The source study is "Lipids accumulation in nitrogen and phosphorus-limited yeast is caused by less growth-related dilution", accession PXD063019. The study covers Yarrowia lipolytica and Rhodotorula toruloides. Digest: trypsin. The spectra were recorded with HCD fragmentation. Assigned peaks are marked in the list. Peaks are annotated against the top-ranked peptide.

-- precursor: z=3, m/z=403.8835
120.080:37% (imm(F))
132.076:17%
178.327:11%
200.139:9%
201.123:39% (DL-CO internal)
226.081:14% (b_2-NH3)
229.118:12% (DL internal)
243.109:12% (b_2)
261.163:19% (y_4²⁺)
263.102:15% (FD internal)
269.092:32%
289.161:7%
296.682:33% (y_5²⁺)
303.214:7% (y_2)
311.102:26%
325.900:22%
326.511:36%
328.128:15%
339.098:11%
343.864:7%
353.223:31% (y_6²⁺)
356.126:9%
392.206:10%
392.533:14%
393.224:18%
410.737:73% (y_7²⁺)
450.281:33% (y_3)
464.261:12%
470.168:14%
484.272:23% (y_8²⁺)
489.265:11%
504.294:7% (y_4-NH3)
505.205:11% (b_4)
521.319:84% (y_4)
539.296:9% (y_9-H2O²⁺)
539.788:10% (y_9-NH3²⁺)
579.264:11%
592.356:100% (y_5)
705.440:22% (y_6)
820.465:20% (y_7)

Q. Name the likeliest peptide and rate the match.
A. NQFDLAAFRK
ID confidence: 0.99
Could also be: none close

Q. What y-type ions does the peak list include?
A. y2, y3, y4, y5, y6, y7 and y8.

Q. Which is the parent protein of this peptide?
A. Dynein heavy chain, cytoplasmic (RHTO0S_02e10990g, A0A061AHT9, Rhodotorula toruloides), residues 26 to 35 (other genes whose proteins hold it: 1).